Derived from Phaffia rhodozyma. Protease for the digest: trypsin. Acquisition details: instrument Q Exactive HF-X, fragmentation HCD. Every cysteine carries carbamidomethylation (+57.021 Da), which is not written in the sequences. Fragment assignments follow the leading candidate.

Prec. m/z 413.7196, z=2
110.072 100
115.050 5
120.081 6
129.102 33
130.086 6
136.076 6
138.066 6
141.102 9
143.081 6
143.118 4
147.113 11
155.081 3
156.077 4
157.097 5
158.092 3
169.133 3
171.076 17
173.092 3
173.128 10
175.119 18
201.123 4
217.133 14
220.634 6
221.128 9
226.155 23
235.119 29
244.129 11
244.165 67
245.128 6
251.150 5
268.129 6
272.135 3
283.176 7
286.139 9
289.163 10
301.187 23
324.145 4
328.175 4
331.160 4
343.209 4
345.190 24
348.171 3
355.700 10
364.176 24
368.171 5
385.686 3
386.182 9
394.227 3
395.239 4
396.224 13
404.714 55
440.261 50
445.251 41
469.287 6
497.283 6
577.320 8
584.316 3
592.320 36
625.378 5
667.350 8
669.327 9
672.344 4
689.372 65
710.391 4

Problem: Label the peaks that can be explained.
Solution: {"175.119": "y1+ +R", "289.163": "y2+ +N", "445.251": "y4+ +GV", "592.320": "y5+ +F", "689.372": "y6+ +P", "345.190": "y6++", "235.119": "b2+ +HP", "158.092": "y1-NH3+", "272.135": "y2-NH3+", "672.344": "y6-NH3+", "364.176": "b3-H2O+", "404.714": "prec-H2O++", "129.102": "GV-CO internal", "157.097": "GV internal", "217.133": "PF-CO internal", "245.128": "PF internal", "110.072": "imm. H", "120.081": "imm. F"}

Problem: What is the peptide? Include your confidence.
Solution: HPFGVNR
Assignment confidence: 0.99